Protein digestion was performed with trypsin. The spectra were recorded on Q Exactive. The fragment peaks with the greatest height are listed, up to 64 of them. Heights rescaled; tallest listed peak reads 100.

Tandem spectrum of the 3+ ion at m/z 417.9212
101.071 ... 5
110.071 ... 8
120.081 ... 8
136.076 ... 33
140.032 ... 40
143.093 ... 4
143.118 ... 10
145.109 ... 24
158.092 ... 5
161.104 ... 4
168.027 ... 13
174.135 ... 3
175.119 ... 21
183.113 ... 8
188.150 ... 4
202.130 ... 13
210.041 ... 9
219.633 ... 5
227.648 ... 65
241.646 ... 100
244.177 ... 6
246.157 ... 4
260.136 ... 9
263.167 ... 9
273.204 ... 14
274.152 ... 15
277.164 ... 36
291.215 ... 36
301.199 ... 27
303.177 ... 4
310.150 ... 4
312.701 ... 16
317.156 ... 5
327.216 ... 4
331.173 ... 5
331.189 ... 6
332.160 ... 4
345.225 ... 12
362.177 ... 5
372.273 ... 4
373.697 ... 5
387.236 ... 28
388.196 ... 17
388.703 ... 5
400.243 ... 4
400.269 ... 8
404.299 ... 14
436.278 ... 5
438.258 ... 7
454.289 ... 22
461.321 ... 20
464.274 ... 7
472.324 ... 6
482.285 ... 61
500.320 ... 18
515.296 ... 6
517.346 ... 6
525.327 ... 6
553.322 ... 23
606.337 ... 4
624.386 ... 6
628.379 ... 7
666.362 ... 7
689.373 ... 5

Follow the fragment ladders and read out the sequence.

Precursor: m/z 417.9212; charge: 3+; neutral mass: 1250.742 Da.

Beginning at water plus a proton (19.018), read the y ions from the C-terminus:
y1 291.215: +272.197 = K(+144.10)
y2 404.299: +113.084 = L/I
y3 461.321: +57.022 = G
y4 624.386: +163.065 = Y
MH+ - last y ion: 627.36 = a gap, not read here

The b-ion series, read from the N-terminus, with a start of 1.007 (one proton):
b1 274.152: +273.145 = E with the terminal +144.10
b2 387.236: +113.084 = L/I
b3 500.320: +113.084 = L/I
b4 628.379: +128.059 = Q

Match = [+144.1021]-ELLQYGLK[+144.1021], mass (calc.) = 1250.748 Da. The ladders do not distinguish L from I.

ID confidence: 0.99
What each peak is:
m/z 291.215: y1
m/z 404.299: y2
m/z 461.321: y3
m/z 624.386: y4
m/z 274.152: b1
m/z 387.236: b2
m/z 500.320: b3
m/z 628.379: b4
m/z 273.204: y1-H2O
m/z 246.157: a1
m/z 472.324: a3
m/z 101.071: immonium Q
m/z 136.076: immonium Y
m/z 145.109: cleaved tag